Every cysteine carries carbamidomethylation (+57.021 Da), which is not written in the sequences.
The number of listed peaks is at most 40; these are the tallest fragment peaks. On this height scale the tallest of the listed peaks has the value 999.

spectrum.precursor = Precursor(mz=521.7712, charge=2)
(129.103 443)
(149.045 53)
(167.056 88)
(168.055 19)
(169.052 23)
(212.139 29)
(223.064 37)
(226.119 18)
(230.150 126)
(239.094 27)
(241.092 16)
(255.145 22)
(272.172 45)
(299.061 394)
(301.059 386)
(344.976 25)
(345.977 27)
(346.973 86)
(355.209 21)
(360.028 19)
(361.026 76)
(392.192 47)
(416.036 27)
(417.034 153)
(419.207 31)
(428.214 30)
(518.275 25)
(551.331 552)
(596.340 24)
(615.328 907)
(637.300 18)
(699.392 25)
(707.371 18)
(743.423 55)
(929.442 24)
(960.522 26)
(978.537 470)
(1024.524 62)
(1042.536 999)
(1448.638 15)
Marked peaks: y2 272.172 | y3 419.207 | y4 518.275 | y5 615.328 | y6 743.423 | b4 428.214 | y2-NH3 255.145 | y3-CH4SO 355.209 | y5-CH4SO 551.331 | b7-CH4SO 707.371 | p 1042.536
Putative peptide: (pyro)-QSTKPVM(ox)PR
Match probability: 99%
Modified residues: cyclisation to pyroglutamate on the N-terminus and oxidation on M7; Precursor mass error: +0.1 ppm; Neutral mass: 1041.528 Da; Order taken from the database: Q1-T3, P8-R9

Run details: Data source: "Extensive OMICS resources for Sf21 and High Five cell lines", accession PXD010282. Species listed for the study: Spodoptera frugiperda and Trichoplusia ni. Sample details: strain: High Five; material: cells; extract: tryptic peptides, high pH reversed-phase prefractionated; method: MaxQuant Andromeda peak list, HCD FTMS. The proteins underwent trypsin digestion. Note that fragments of known charge are reported as if singly charged.